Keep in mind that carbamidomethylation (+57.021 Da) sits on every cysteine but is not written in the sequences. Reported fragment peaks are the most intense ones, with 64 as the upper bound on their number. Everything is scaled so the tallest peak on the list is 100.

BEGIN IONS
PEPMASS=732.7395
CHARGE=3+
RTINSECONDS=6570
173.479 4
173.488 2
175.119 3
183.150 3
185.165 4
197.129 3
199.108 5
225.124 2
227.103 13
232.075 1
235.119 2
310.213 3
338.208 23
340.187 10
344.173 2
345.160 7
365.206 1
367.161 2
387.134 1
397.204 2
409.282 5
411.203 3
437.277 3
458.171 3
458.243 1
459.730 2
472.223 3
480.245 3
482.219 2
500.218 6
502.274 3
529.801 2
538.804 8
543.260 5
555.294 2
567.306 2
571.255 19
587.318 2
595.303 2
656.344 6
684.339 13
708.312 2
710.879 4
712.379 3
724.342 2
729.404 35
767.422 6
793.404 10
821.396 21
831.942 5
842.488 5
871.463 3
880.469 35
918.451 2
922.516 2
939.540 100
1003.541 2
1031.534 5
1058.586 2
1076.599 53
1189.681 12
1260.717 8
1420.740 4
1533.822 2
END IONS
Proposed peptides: {"(-17.03)-QILVPELCAIHPIPASLWR": "confident"}
Modified residues: cyclisation to pyroglutamate on the N-terminus
Molecular formula: C103H162N26O25S
Organism: Homo sapiens
Fragment matches: y1+ (175.119), y6+ (729.404), y6++ (365.206), y7+ (842.488), y8+ (939.540), y9+ (1076.599), y9++ (538.804), y10+ (1189.681), y11+ (1260.717), y12+ (1420.740), y12++ (710.879), y13+ (1533.822), y13++ (767.422), y14++ (831.942), y15++ (880.469), b2+ (225.124), b3+ (338.208), b4+ (437.277), y2-NH3+ (344.173), y6-NH3+ (712.379), y8-NH3+ (922.516), y9-H2O+ (1058.586), y9-H2O++ (529.801), y15-H2O++ (871.463), a2+ (197.129), a3+ (310.213), a4+ (409.282), int(PE-CO) (199.108), int(PE) (227.103), int(CA) (232.075), int(HP) (235.119), int(PEL) (340.187), int(LCA) (345.160), int(LCAI) (458.243), int(CAIH) (482.219), int(PELC) (500.218), int(PASLW) (555.294), int(PELCA) (571.255), int(PELCAI) (684.339)

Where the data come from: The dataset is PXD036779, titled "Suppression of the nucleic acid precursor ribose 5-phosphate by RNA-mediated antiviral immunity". Sample source (organism): Homo sapiens. Sample details: strain: HEK293 (PKR suppressed); material: cells; time: 48 h after transfection; extract: GFP-Trap pull-down, tryptic digest. Enzyme: trypsin. The spectra were recorded on Orbitrap Fusion.